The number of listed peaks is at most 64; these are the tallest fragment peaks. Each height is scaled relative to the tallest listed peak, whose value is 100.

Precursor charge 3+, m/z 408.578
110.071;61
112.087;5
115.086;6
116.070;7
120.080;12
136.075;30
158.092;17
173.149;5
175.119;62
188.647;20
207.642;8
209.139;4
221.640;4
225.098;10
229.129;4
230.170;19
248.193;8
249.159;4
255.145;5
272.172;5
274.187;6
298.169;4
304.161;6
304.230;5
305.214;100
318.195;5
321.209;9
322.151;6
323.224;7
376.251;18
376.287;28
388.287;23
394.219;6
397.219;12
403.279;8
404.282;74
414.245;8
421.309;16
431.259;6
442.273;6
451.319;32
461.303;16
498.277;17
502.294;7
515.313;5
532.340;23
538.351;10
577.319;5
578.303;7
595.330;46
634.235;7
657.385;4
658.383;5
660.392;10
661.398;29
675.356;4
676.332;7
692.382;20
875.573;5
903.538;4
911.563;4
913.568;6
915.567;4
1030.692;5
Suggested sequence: [+304.2071]-VQPPSHVR
Probability: 99%
Other contenders: none
Modifications: a TMTpro tag on the N-terminus
Molecular formula: C48[13C]7H91N15[15N]2O14
Cleavages seen: 6 of 7
Order taken from the database: S5-H6
What each peak is: 110.071 -> Imm-H; 112.087 -> Imm-R-NH3; 158.092 -> y1-NH3; 175.119 -> y1; 225.098 -> int SH; 274.187 -> y2; 298.169 -> y5++; 305.214 -> cleaved tag; 322.151 -> int PSH; 376.287 -> a1; 394.219 -> y3-NH3; 404.282 -> b1; 498.277 -> y4; 515.313 -> b2-NH3; 532.340 -> b2; 577.319 -> y5-H2O; 578.303 -> y5-NH3; 595.330 -> y5; 675.356 -> y6-NH3; 692.382 -> y6

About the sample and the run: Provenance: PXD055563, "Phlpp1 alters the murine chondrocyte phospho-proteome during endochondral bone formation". Taxon: Mus musculus. Conditions of this sample: material: chondrocytes; extract: total protein (unenriched); fraction: 02. The digesting enzyme was trypsin. Instrument: Orbitrap Fusion Lumos.